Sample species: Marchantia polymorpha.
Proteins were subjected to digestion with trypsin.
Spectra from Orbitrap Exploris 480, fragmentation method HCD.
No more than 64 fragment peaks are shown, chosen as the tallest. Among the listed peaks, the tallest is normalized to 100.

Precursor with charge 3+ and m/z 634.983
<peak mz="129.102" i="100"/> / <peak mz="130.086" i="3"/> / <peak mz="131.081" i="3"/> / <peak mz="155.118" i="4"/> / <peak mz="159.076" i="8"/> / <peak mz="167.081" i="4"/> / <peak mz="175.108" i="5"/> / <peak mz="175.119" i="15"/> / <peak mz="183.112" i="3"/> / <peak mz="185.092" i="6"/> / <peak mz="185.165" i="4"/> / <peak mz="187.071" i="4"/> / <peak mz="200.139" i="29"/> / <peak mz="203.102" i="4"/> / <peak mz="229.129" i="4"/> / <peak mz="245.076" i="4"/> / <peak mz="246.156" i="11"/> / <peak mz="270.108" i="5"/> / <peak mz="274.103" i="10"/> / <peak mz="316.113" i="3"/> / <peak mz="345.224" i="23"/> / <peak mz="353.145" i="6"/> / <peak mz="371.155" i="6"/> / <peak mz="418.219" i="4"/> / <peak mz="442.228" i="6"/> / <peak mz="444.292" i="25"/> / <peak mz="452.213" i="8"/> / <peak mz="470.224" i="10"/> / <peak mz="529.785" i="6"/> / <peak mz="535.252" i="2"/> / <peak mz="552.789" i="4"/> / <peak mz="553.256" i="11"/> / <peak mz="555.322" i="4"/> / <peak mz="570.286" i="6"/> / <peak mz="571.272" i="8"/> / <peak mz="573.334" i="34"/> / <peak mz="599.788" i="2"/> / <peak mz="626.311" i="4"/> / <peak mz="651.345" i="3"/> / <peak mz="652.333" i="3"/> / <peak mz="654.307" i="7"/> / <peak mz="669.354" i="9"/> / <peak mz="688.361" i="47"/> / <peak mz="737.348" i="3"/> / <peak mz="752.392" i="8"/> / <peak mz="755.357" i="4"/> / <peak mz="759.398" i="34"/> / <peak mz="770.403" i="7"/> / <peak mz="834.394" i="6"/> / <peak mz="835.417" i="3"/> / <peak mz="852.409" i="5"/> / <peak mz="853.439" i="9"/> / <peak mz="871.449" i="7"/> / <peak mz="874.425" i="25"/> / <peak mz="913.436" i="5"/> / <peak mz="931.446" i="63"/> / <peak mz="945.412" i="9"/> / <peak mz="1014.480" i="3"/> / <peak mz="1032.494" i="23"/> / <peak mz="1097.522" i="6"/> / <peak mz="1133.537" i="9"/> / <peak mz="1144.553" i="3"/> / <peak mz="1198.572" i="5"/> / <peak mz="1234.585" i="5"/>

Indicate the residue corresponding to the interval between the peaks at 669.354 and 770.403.
Measured gap 101.049 versus residue mass 101.048: a match to threonine (T).

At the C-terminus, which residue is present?
It is arginine (R).

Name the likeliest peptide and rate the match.
AKPN[+0.9840]GTVTTTGDADEVVAR, high

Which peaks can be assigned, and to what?
131.081 int(GT-CO), 159.076 int(GT), 175.108 int(TT-CO), 175.119 y1, 183.112 b2-NH3, 185.092 int(TT-H2O), 187.071 int(DA), 200.139 b2, 203.102 int(TT), 229.129 y2-NH3, 245.076 int(DE), 246.156 y2, 270.108 int(PN[+0.9840]G), 274.103 int(N[+0.9840]GT), 316.113 int(ADE), 345.224 y3, 371.155 int(PN[+0.9840]GT), 444.292 y4, 452.213 b5-NH3, 470.224 int(PN[+0.9840]GTV), 553.256 b6-NH3, 555.322 y5-H2O, 570.286 b6, 571.272 int(PN[+0.9840]GTVT), 573.334 y5, 651.345 b7-H2O, 652.333 b7-NH3, 669.354 b7, 688.361 y6, 752.392 b8-H2O, 759.398 y7, 770.403 b8, 852.409 y17++, 853.439 b9-H2O, 871.449 b9, 874.425 y8, 913.436 y9-H2O, 931.446 y9, 1014.480 y10-H2O, 1032.494 y10, 1133.537 y11, 1144.553 b12, 1234.585 y12